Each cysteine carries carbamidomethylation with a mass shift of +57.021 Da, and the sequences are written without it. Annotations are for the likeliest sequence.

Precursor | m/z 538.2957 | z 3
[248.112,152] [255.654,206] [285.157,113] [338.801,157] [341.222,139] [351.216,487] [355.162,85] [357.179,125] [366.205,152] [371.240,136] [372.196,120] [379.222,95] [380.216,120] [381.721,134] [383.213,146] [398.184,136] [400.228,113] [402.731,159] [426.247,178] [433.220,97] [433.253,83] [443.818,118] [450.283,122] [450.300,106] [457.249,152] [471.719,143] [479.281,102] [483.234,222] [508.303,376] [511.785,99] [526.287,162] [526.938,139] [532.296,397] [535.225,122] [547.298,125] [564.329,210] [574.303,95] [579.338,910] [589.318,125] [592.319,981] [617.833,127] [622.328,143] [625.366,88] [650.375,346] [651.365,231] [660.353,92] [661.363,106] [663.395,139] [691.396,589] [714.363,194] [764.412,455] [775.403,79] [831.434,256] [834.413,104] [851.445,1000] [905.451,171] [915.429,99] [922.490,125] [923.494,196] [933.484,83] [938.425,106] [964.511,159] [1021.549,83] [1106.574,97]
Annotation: 371.240 [y3]; 508.303 [y4]; 579.338 [y5]; 650.375 [y6]; 764.412 [y7]; 851.445 [y8]; 922.490 [y9]; 1021.549 [y10]; 617.833 [y12++]; 592.319 [b6]; 691.396 [b7]; 381.721 [b8++]; 834.413 [y8-NH3]; 905.451 [y9-NH3]; 248.112 [b3-H2O]; 574.303 [b6-H2O]; 831.434 [b9-H2O]; 564.329 [a6]; 663.395 [a7]; 532.296 [parent-H2O+++]; 285.157 [internal-NVA]; 341.222 [internal-GAIV]
Proposed peptide: HGAIVNVASNAAHVPR (confidence 0.99)
Elemental formula: C69H113N25O20; Precursor error: +3.7 ppm; Intensity explained: 55%; Bonds covered: 9 of 15; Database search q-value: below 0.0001; Source protein: 2,3-dihydro-2,3-dihydroxybenzoate dehydrogenase (entA, F8WJT0)

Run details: The sample material stems from Brucella abortus. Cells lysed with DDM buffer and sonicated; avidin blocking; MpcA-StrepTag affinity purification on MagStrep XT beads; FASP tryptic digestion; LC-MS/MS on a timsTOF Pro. Experimental condition: material: cell lysate; extract: Strep-tag affinity pull-down of MpcA (MagStrep XT beads). Digest: trypsin. These spectra were measured on timsTOF Pro.